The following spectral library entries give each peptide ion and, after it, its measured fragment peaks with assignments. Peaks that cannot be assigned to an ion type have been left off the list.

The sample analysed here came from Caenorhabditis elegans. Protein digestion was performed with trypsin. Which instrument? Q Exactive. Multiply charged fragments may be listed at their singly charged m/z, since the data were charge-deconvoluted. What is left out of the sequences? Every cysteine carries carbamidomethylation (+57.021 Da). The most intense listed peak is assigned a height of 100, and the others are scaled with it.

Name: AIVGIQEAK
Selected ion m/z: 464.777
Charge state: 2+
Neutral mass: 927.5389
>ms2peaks
143.12 (3) int. GI-CO / 147.11 (22) y1 / 157.13 (100) a2 / 171.11 (2) int. GI / 185.13 (37) b2 /
201.12 (4) y2-NH3 / 218.15 (10) y2 / 258.11 (2) int. QE / 299.17 (2) int. GIQ / 329.18 (3) y3-H2O /
347.19 (4) y3 / 372.72 (5) y7 2+ / 398.24 (4) int. VGIQ / 457.24 (2) y4-H2O / 475.25 (11) y4 /
588.33 (3) y5 / 645.36 (71) y6 / 744.42 (76) y7
//
Confidence in the match: 0.99